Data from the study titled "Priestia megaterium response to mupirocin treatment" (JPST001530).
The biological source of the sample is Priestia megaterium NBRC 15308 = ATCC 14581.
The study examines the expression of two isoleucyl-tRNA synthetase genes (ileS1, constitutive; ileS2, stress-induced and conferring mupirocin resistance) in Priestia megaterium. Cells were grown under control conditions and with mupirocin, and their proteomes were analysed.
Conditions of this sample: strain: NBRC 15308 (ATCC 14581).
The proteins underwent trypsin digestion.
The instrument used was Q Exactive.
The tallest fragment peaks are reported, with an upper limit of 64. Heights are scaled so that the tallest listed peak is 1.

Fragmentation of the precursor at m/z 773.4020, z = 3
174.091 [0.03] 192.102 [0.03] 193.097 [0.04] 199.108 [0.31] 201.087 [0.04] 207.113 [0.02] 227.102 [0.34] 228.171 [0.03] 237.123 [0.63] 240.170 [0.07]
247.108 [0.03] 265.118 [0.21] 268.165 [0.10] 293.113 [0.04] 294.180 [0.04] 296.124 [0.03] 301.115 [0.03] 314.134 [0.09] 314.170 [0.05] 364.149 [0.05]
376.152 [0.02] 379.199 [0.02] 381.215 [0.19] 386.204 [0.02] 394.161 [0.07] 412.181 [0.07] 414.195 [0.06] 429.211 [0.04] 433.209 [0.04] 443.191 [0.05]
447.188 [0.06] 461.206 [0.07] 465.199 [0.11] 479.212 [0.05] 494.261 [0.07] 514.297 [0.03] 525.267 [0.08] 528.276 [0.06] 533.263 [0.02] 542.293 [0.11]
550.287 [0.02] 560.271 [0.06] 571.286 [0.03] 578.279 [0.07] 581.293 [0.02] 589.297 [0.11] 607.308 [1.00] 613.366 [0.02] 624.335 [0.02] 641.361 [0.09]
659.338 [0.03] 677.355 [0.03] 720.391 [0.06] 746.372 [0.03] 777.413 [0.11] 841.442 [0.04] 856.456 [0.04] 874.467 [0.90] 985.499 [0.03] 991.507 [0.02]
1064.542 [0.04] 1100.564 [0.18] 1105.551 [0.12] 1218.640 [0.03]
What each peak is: 294.18 = y2 +FK, 381.22 = y3 +S, 607.31 = y5 +PE, 720.39 = y6 +I, 777.41 = y7 +G, 874.47 = y8 +P, 1100.56 = y10 +PE, 265.12 = b2 +TY, 394.16 = b3 +E, 465.20 = b4 +A, 578.28 = b5 +I, 677.36 = b6 +V, 991.51 = b9 +KGE, 1105.55 = b10 +N, 1218.64 = b11 +I, 856.46 = b16(2+), 589.30 = y5-H2O, 985.50 = y9-H2O, 247.11 = b2-H2O, 376.15 = b3-H2O, 447.19 = b4-H2O, 560.27 = b5-H2O, 659.34 = b6-H2O, 237.12 = a2, 550.29 = a5, 199.11 = int(PE-CO), 201.09 = int(EA), 227.10 = int(PE), 228.17 = int(VK), 268.17 = int(PGI), 293.11 = int(YE), 296.12 = int(PES-H2O), 301.12 = int(GEN), 314.13 = int(PES), 314.17 = int(EAI), 364.15 = int(YEA), 414.20 = int(GENI), 429.21 = int(KGEN), 461.21 = int(PESF), 494.26 = int(PEPGI), 581.29 = int(PGIPES)
Interpretation: TYEAIVKGENIPEPGIPESFK
Assignment confidence: 99%
Mods: none
Theoretical neutral mass: 2317.1842 Da
Mass error: -0.0 ppm
Cleavages seen: 14 of 20
Protein's organism: Priestia megaterium
Order taken from the database: T1-Y2, K7-E9, P12-E13, P17-E18, F20-K21